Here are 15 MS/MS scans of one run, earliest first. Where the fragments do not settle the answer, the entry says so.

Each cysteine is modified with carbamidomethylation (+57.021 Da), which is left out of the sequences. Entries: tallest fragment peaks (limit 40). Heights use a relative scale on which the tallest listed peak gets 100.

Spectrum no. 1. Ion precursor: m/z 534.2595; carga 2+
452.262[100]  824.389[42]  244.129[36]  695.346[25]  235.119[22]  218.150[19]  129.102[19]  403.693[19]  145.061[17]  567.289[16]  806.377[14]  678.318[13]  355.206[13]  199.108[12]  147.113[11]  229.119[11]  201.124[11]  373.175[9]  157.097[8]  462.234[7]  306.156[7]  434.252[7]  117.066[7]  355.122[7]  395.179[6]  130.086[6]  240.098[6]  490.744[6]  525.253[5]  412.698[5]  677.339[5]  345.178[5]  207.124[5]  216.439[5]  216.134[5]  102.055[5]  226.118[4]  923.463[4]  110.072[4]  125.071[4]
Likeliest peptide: SGVEQDPHAK
Conf.: confident, 99%
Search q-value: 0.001; Order not shown by the fragments: none
Assignments: 102.055 immonium E, 110.072 immonium H, 117.066 a2, 129.102 y1-18, 130.086 y1-17, 145.061 b2, 147.113 y1, 157.097 GV internal, 201.124 y2-17, 207.124 PH-28 internal, 216.134 a3, 218.150 y2, 226.118 b3-18, 229.119 VE internal, 235.119 PH internal, 244.129 b3, 306.156 PHA internal, 345.178 a4, 355.206 y3, 373.175 b4, 403.693 y7-18(2+), 412.698 y7(2+), 434.252 y4-18, 452.262 y4, 462.234 y8(2+), 490.744 y9(2+), 525.253 parent-18(2+), 567.289 y5, 677.339 y6-18, 678.318 y6-17, 695.346 y6, 806.377 y7-18, 824.389 y7, 923.463 y8

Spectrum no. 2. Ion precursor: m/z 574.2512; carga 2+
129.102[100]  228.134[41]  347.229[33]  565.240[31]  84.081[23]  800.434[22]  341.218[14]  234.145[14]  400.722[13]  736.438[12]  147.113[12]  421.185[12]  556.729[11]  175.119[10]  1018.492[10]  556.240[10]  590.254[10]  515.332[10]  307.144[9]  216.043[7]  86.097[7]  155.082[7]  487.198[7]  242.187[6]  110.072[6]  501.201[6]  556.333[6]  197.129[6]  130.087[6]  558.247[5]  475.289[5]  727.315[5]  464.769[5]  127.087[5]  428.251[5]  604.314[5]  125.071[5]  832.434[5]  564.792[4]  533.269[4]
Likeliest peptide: (ac)-FREDHNCK
Conf.: likely, 75%
Assignments: 84.081 immonium K-17, 110.072 immonium H, 129.102 y1-18, 130.087 y1-17, 147.113 y1, 307.144 y2, 421.185 y3, 501.201 b7(2+), 558.247 y4, 565.240 parent-18(2+), 590.254 b4, 727.315 b5

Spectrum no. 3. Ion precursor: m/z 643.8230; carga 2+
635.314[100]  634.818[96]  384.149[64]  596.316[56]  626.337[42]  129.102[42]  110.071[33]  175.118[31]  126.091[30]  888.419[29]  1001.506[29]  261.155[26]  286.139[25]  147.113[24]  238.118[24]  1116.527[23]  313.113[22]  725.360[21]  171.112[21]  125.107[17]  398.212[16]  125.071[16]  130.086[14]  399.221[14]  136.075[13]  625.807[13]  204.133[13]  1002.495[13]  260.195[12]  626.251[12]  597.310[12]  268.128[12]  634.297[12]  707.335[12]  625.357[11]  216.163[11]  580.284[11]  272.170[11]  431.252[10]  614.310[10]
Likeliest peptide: (ac)-KDLYEPTHGGK
Conf.: probable, 90%
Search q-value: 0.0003; Order not shown by the fragments: P6-T7
Assignments: 110.071 immonium H, 129.102 y1-18, 130.086 y1-17, 136.075 immonium Y, 147.113 y1, 171.112 b1, 204.133 y2, 261.155 y3, 268.128 b2-18, 286.139 b2, 398.212 y4, 399.221 b3, 596.316 y6, 634.818 parent-18(2+), 635.314 parent-17(2+), 707.335 y7-18, 725.360 y7, 888.419 y8, 1001.506 y9, 1116.527 y10

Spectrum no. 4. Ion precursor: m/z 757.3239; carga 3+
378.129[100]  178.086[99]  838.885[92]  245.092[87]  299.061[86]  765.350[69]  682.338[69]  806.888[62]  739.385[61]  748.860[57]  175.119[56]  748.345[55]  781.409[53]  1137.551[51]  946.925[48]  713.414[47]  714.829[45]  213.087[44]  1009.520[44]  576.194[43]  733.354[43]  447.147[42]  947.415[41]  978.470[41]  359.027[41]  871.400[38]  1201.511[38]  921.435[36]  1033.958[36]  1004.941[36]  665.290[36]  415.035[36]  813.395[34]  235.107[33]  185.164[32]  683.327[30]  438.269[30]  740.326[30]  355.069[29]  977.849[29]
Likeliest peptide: (ac)-YGDSEFTVQSTTGHCVHM(ox)R
Conf.: unlikely, 35%
Assignments: 175.119 y1, 178.086 a1, 235.107 a2, 245.092 b2-18, 378.129 b3, 447.147 b4-18, 576.194 b5-18, 665.290 y11(2+), 714.829 y12(2+), 733.354 y13-64(2+), 765.350 y13(2+), 806.888 y14-64(2+), 838.885 y14(2+), 946.925 y16(2+), 1201.511 y10

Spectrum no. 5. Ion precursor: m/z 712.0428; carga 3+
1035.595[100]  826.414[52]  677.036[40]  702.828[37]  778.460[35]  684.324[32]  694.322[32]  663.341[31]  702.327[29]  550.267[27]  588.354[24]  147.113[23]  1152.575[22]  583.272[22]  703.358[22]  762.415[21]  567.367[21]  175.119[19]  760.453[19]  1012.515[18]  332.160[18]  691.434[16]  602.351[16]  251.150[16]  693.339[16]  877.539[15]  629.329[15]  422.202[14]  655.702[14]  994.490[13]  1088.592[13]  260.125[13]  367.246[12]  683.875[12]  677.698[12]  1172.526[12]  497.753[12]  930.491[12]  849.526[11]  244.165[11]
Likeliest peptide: not identified

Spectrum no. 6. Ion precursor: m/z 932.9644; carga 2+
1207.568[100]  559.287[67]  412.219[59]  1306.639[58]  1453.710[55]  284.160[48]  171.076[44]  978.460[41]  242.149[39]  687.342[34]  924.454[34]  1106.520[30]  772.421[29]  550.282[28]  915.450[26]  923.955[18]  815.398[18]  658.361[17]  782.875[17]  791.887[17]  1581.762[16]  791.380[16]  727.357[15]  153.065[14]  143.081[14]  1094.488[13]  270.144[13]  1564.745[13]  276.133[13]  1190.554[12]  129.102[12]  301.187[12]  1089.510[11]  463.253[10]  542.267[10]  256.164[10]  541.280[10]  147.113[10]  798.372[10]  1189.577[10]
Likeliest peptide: (ac)-GAIQFVTQYQHSSTQK
Conf.: probable, 85%
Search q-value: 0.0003; Order not shown by the fragments: G1-A2, S13-Q15
Assignments: 129.102 y1-18, 143.081 a2, 147.113 y1, 153.065 b2-18, 171.076 b2, 242.149 IQ internal, 256.164 a3, 276.133 QF internal, 284.160 b3, 412.219 b4, 463.253 y4, 541.280 b5-18, 550.282 y5, 559.287 b5, 658.361 b6, 687.342 y6, 727.357 y12(2+), 782.875 y13-17(2+), 791.380 y13(2+), 791.887 y13(2+) 13C, 798.372 y7-17, 815.398 y7, 923.955 parent-18(2+), 924.454 parent-17(2+), 978.460 y8, 1106.520 y9, 1207.568 y10, 1306.639 y11, 1453.710 y12, 1564.745 y13-17, 1581.762 y13

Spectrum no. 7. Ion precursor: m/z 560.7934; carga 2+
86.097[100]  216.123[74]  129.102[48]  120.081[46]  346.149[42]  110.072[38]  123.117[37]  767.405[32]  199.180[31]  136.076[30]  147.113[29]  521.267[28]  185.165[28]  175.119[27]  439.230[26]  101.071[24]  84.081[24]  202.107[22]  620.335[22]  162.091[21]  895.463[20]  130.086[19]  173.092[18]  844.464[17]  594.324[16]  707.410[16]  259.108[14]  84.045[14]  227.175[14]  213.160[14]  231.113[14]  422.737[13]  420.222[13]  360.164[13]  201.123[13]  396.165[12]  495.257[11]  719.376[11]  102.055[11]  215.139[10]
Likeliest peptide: (ac)-FSHLVGYGAK
Conf.: likely, 70%
Assignments: 84.081 immonium K-17, 86.097 immonium L/I, 110.072 immonium H, 120.081 immonium F, 129.102 y1-18, 130.086 y1-17, 136.076 immonium Y, 147.113 y1, 162.091 a1, 201.123 y2-17, 259.108 b2-18, 396.165 b3-18, 420.222 y4-18, 422.737 y8(2+), 495.257 y5, 594.324 y6, 707.410 y7, 844.464 y8

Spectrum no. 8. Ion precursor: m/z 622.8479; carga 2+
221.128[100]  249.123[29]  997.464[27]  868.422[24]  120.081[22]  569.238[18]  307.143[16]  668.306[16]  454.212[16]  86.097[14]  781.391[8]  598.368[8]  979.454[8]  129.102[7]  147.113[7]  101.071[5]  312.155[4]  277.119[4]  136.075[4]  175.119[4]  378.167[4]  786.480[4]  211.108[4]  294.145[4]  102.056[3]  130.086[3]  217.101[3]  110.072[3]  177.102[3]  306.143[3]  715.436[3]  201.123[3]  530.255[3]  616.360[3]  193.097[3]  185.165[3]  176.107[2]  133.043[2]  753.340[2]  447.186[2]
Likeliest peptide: TENGKLVINEK
Conf.: unlikely, 30%
Assignments: 86.097 immonium L/I, 102.056 immonium E, 129.102 y1-18, 130.086 y1-17, 147.113 y1, 530.255 b5, 715.436 y6

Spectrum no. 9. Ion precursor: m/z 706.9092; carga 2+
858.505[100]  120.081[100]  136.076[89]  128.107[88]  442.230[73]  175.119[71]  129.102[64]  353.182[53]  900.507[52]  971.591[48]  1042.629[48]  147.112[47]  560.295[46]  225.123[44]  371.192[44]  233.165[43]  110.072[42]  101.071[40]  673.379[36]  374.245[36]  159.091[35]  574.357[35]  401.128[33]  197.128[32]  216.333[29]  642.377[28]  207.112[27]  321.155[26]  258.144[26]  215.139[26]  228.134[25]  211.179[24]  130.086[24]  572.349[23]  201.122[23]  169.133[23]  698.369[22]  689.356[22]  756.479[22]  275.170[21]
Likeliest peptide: (ac)-LSQALGNITVVQK
Conf.: probable, 90%
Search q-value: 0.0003; Order not shown by the fragments: L1-Q3, G6-I8, T9-V10
Assignments: 101.071 immonium Q, 128.107 a1, 129.102 y1-18, 130.086 y1-17, 147.112 y1, 201.122 TV internal, 215.139 a2, 225.123 b2-18, 228.134 NI internal, 258.144 y2-17, 275.170 y2, 353.182 b3-18, 371.192 b3, 374.245 y3, 442.230 b4, 574.357 y5, 858.505 y8, 971.591 y9, 1042.629 y10

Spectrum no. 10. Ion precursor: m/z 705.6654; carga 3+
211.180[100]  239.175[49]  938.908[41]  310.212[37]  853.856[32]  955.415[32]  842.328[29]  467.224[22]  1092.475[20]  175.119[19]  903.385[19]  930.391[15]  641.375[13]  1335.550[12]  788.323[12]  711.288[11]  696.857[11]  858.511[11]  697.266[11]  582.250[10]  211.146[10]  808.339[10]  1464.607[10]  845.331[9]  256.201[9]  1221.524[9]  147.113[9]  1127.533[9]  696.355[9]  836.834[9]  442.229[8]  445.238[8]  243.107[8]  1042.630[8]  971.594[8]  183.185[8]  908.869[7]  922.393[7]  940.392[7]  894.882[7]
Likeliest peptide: (+26)-VLAVNQENEHLMEDYER
Conf.: probable, 85%
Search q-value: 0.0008; Order not shown by the fragments: V1-L2, N5-Q6, Y15-E16
Assignments: 175.119 y1, 211.180 a2, 239.175 b2, 243.107 NQ internal, 310.212 b3, 467.224 y3, 582.250 y4, 711.288 y5, 788.323 y12-17(2+), 842.328 y6, 853.856 y13(2+), 894.882 y14-17(2+), 903.385 y14(2+), 930.391 y15-17(2+), 938.908 y15(2+), 955.415 y7, 1092.475 y8, 1221.524 y9, 1335.550 y10, 1464.607 y11

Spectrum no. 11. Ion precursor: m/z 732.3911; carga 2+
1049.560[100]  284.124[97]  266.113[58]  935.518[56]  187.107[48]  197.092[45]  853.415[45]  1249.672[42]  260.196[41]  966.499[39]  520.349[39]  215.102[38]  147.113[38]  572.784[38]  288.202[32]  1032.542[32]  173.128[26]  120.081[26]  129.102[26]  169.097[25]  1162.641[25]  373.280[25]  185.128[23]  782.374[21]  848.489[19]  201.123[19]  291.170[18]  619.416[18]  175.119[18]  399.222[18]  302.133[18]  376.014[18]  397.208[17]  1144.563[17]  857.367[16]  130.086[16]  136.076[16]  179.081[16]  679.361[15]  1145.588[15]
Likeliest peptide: (ac)-ATSLNSNDVFILK
Conf.: probable, 85%
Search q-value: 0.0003; Order not shown by the fragments: A1-T2, N7-D8
Assignments: 120.081 immonium F, 129.102 y1-18, 130.086 y1-17, 147.113 y1, 173.128 SL-28 internal, 187.107 a2, 197.092 b2-18, 201.123 SL internal, 215.102 b2, 260.196 y2, 284.124 b3-18, 302.133 b3, 373.280 y3, 397.208 b4-18, 520.349 y4, 619.416 y5, 848.489 y7, 935.518 y8, 1032.542 y9-17, 1049.560 y9, 1162.641 y10, 1249.672 y11

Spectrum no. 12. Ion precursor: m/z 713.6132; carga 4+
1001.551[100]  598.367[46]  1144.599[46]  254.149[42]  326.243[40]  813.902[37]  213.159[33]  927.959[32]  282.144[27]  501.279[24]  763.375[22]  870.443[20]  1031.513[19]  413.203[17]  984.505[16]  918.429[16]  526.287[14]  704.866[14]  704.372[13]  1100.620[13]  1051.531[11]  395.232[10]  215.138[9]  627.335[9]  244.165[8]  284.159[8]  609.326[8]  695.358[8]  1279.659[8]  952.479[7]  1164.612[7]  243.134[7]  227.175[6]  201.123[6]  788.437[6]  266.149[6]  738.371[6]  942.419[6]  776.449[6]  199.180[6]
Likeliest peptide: (ac)-IQEITEQLDITTSEYEKEKLNER
Conf.: probable, 85%
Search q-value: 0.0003; Order not shown by the fragments: I1-Q2, E6-Q7, T12-K17, E18-K19, L20-R23
Assignments: 266.149 y4(2+), 284.159 b2, 413.203 b3, 526.287 b4, 609.326 b5-18, 627.335 b5, 738.371 b6-18, 763.375 y12(2+), 788.437 y6, 813.902 y13(2+), 870.443 y14(2+), 927.959 y15(2+), 984.505 y16(2+)

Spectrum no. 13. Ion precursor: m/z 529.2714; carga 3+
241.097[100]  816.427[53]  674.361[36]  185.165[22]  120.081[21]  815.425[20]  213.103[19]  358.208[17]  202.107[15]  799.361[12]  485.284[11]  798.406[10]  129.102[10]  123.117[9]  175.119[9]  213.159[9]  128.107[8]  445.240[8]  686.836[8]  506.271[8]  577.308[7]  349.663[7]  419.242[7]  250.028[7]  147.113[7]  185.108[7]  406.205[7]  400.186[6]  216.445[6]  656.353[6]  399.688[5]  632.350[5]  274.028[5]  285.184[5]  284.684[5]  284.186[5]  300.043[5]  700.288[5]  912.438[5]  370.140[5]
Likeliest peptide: VLFASQEIPASPFR with an aluminium ion in place of three protons (+23.958 Da) (unlocalised)
Conf.: probable, 90%
Assignments: 120.081 immonium F, 175.119 y1, 185.165 a2, 213.159 b2, 419.242 y3, 506.271 y4, 577.308 y5, 656.353 y6-18, 674.361 y6, 799.361 b7, 912.438 b8

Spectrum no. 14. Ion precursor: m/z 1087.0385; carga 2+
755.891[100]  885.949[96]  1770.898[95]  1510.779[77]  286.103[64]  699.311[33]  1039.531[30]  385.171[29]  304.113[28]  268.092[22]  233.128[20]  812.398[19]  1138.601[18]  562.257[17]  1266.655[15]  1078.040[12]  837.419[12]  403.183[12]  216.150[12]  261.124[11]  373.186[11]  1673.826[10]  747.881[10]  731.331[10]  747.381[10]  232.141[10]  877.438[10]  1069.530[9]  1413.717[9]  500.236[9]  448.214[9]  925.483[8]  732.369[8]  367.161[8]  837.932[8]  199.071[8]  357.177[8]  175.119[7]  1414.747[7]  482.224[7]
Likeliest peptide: (ac)-SSSVPYPFQVNLLHNSEGR
Conf.: probable, 90%
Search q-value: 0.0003; Order not shown by the fragments: S1-S3, S16-E17
Assignments: 175.119 y1, 199.071 b2-18, 232.141 y2, 233.128 PY-28 internal, 261.124 PY internal, 286.103 b3-18, 304.113 b3, 373.186 PFQ internal, 385.171 b4-18, 403.183 b4, 448.214 y4, 482.224 b5-18, 500.236 b5, 562.257 y5, 699.311 y6, 732.369 PYPFQV internal, 747.381 y13-17(2+), 747.881 y13-17(2+) 13C, 755.891 y13(2+), 812.398 y7, 837.419 y14(2+), 877.438 y15-17(2+), 885.949 y15(2+), 925.483 y8, 1039.531 y9, 1078.040 parent-18(2+), 1138.601 y10, 1266.655 y11, 1413.717 y12, 1510.779 y13, 1673.826 y14, 1770.898 y15

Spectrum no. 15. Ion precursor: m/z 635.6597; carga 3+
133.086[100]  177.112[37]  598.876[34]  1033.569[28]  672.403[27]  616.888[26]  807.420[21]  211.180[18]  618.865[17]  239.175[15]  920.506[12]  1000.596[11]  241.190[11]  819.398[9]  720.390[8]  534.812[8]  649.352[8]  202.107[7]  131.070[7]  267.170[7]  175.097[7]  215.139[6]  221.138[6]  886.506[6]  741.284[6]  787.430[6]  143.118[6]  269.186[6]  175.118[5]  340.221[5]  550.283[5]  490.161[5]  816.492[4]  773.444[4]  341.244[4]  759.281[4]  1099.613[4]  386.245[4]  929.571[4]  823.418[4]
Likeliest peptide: (ac)-DM(ox)ANPTALLLSAVMMLR
Conf.: possible, 40%
Assignments: 175.118 y1, 490.161 b4, 550.283 y4, 649.352 y5, 720.390 y6, 741.284 b7-18, 807.420 y7, 920.506 y8

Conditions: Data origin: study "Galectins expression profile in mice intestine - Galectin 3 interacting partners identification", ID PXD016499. This one is from Mus musculus. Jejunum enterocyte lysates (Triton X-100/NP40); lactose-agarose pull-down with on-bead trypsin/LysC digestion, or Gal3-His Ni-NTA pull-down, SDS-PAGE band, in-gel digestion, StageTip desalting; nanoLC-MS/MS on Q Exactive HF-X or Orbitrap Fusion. Cleavage enzyme: trypsin. Which fragmentation method? HCD.